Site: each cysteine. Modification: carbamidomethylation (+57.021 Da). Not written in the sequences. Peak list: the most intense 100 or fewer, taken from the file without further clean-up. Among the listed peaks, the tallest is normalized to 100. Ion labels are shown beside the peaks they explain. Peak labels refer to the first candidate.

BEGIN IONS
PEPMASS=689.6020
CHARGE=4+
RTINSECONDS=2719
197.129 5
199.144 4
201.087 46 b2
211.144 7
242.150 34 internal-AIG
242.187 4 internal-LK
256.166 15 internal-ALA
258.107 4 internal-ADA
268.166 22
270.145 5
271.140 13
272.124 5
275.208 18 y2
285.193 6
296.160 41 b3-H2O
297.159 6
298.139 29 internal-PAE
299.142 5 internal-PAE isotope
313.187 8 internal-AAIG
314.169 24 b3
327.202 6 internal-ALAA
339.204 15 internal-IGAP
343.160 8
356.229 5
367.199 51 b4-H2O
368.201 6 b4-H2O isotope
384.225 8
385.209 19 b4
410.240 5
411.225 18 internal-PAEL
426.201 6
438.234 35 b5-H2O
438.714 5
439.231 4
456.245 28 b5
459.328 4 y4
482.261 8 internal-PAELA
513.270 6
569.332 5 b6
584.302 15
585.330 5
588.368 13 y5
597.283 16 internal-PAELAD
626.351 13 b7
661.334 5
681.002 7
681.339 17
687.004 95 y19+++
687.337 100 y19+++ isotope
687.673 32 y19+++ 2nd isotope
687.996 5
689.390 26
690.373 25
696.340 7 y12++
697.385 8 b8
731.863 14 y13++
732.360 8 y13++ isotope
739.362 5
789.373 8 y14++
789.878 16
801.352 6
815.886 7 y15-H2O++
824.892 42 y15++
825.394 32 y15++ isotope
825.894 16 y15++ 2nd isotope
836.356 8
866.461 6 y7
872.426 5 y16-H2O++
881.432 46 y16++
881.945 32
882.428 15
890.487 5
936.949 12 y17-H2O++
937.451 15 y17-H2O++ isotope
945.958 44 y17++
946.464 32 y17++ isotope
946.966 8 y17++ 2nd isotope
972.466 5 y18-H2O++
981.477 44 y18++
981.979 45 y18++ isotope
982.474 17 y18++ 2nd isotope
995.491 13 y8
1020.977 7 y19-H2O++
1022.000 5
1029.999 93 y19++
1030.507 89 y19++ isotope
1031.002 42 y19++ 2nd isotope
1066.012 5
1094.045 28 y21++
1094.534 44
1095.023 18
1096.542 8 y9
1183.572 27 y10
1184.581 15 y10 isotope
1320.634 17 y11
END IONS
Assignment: EALAAIGAPAELADAAHSTEYDEALKK (confidence 0.99)
Mods: none
Elemental formula: C120H191N31O43
Calculated monoisotopic mass: 2754.3712 Da
Precursor error: +2.8 ppm
Share of listed intensity explained: 79%
Backbone bonds with an ion: 22 of 26
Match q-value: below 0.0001
Protein match: DsbA oxidoreductase (RAM_34970, A0A9R0P391)
Residues: 111-137
Protein's organism: Amycolatopsis mediterranei

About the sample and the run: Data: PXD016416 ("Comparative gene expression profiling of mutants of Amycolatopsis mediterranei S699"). The sample analysed here came from Amycolatopsis mediterranei S699. The sample: material: cells. The proteins had been digested by trypsin. Source instrument: Q Exactive.